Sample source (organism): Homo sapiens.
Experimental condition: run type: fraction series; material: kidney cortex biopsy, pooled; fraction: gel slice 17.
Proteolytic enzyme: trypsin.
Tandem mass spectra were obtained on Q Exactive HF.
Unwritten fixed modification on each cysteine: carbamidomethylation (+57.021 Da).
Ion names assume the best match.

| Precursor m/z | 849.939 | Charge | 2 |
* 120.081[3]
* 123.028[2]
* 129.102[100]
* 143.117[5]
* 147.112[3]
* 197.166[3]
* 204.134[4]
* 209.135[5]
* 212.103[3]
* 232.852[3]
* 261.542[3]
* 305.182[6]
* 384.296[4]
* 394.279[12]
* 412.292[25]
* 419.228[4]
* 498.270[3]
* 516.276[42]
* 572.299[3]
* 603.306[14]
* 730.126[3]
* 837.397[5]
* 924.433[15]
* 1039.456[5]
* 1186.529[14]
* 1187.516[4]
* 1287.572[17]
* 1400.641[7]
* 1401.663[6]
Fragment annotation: y(1)-H2O = 129.10 | y(5) = 516.28 | b(4) = 412.29 | y(12) = 1287.57 | y(9) = 924.43 | y(6) = 603.31 | y(11) = 1186.53 | b(4)-H2O = 394.28 | y(13) = 1400.64 | y(3) = 305.18 | a(2) = 143.12 | y(10) = 1039.46 | y(8) = 837.40 | y(4) = 419.23 | y(2) = 204.13 | a(4) = 384.30 | immonium F = 120.08 | y(1) = 147.11 | int(PN) = 212.10 | y(5)-H2O = 498.27
Sequence: GLKLTFDSSFSPNTGK
Certainty: almost certain
PTMs: none | Molecular formula: C76H119N19O25 | Monoisotopic mass: 1697.8625 Da | Cleavages seen: 12 of 15 | Protein: Non-selective voltage-gated ion channel VDAC1 (VDAC1, P21796) | Position in protein: 94-109 | Taxon: Homo sapiens | Observed mass: 1697.863 Da | Order taken from the database: G1-K3, S9-F10